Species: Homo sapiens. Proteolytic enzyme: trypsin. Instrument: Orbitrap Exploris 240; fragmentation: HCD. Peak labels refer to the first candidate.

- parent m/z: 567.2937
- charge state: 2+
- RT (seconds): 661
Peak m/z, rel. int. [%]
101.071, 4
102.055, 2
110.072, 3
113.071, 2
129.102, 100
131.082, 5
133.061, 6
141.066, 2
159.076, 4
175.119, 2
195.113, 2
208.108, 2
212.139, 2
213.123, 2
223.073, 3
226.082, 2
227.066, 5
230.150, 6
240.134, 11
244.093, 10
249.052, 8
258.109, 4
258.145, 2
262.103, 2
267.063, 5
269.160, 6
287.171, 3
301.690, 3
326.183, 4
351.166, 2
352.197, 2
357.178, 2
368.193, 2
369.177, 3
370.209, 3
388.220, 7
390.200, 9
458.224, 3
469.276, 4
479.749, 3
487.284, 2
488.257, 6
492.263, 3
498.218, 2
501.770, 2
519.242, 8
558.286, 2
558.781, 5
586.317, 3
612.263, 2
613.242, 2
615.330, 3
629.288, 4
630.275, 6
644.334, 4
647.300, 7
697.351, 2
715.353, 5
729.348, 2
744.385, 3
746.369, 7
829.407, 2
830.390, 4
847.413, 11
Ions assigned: y1 133.06 | y2 262.10 | y3 390.20 | y4 519.24 | y5 647.30 | y6 746.37 | y7 847.41 | y8 2+ 488.26 | b2 159.08 | b3 287.17 | b4 388.22 | b5 487.28 | b7 744.39 | y2-H2O 244.09 | y5-H2O 629.29 | y5-NH3 630.28 | y6-NH3 729.35 | y7-H2O 829.41 | y7-NH3 830.39 | y8-NH3 2+ 479.75 | b2-H2O 141.07 | b3-H2O 269.16 | b4-H2O 370.21 | b5-H2O 469.28 | b9-H2O 2+ 492.26 | a2 131.08 | precursor-H2O 2+ 558.29 | precursor-NH3 2+ 558.78 | internal VQE 357.18 | internal TVQE 458.22 | immonium Q 101.07 | immonium E 102.06
Assignment: GTKTVQEKEN [high]
Modified residues: none
Chemical formula: C46H80N14O19
Theoretical neutral mass: 1132.5724 Da
Matched intensity: 42%
Cleavages seen: 8 of 9
From protein: Large ribosomal subunit protein uL2 (RPL8, P62917)
Observed mass: 1132.573 Da
Order not fixed by the main ion series: G1-T2